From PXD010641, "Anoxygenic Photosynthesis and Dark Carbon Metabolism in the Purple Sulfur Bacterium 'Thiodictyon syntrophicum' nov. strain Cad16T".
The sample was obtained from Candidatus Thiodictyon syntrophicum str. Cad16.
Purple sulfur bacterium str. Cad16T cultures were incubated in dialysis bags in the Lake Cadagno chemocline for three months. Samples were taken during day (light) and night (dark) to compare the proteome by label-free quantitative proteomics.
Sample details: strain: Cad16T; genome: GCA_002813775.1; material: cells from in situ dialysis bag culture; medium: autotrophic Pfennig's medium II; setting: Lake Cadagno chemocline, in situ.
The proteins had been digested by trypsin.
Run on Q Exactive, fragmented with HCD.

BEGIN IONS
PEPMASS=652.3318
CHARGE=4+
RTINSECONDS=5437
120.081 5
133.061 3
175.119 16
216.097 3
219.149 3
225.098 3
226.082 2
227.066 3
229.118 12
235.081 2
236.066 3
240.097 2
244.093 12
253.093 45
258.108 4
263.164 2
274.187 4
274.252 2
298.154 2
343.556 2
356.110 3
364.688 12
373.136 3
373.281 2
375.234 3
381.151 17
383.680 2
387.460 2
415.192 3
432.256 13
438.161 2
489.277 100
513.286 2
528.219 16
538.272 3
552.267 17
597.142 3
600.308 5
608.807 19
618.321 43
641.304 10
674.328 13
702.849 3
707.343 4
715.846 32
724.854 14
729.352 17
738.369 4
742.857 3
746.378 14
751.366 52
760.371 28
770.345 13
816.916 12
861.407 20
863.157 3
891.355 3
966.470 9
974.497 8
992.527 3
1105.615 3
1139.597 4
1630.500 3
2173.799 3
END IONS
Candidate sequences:
1. DHQFIEPVHLMTALLDQEGGTVR: 0.99
Modified residues: none
Theoretical neutral mass: 2605.2959 Da
Share of listed intensity explained: 88%
Bonds covered: 20 of 22
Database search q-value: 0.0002
Protein match: Chaperone protein ClpB (clpB, A0A2K8U632)
Protein positions: 25-47
Protein's organism: Candidatus Thiodictyon
Precursor neutral mass: 2605.298 Da
Order taken from the database: D1-H2, P7-V8
Peak assignments: 120.08 (imm F), 175.12 (y1), 216.10 (int. GGT), 225.10 (a2), 229.12 (int. LD), 235.08 (b2-H2O), 240.10 (int. QE-H2O), 244.09 (int. DQ), 253.09 (b2), 258.11 (int. QE), 274.19 (y2), 364.69 (y7-H2O 2+), 373.14 (int. DQE), 375.23 (y3), 381.15 (b3), 432.26 (y4), 489.28 (y5), 528.22 (b4), 552.27 (b9 2+), 600.31 (y6-H2O), 608.81 (b10 2+), 618.32 (y6), 641.30 (b5), 674.33 (b11 2+), 715.85 (b12-H2O 2+), 724.85 (b12 2+), 729.35 (y7-NH3), 746.38 (y7), 751.37 (b13-H2O 2+), 760.37 (b13 2+), 770.35 (b6), 816.92 (b14 2+), 861.41 (y8), 966.47 (b8), 974.50 (y9)